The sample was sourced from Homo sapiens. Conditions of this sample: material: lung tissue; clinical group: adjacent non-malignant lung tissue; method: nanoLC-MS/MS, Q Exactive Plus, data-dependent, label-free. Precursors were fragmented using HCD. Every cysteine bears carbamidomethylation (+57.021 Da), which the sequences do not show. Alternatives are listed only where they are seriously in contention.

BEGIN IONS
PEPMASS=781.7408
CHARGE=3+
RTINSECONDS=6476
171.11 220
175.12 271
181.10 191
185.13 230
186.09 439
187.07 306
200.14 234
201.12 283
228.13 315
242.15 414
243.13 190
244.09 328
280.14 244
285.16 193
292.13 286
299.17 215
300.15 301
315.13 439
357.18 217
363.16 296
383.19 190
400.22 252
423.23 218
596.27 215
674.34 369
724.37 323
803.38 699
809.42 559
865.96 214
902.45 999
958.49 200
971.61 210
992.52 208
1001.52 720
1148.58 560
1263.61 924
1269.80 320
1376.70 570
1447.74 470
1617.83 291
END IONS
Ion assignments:
- 175.12: y1 +R
- 423.23: y3 +FT
- 674.34: y5 +NH
- 803.38: y6 +E
- 902.45: y7 +V
- 1001.52: y8 +V
- 1148.58: y9 +F
- 1263.61: y10 +D
- 1376.70: y11 +L
- 1447.74: y12 +A
- 724.37: y12^2
- 1617.83: y14 +GL
- 809.42: y14^2
- 865.96: y15^2 +I
- 958.49: y17^2 +AN
- 186.09: b3 +AGG
- 315.13: b4 +E
- 596.27: b7-NH3
- 171.11: int(IG)
- 185.13: int(LA)
- 187.07: int(GE)
- 200.14: int(NI-CO)
- 228.13: int(NI)
- 242.15: int(GLA)
- 243.13: int(EL)
- 244.09: int(EN)
- 285.16: int(NIG)
- 299.17: int(LAN)
- 300.15: int(GEL)
- 357.18: int(GGEL)
Best match: AGGELANIGLALDFVVENHFTR (confidence 99%)
Modifications: none
Molecular formula: C105H163N29O32
Mass error: -0.6 ppm
Matched intensity: 82%
Bonds covered: 15 of 21
Source protein: Collagen alpha-3(VI) chain (COL6A3, P12111)
Organism: Homo sapiens
Neutral mass: 2342.201 Da
Stretches of unproven order: A1-G3, A6-N7, G9-L10, N18-H19, F20-T21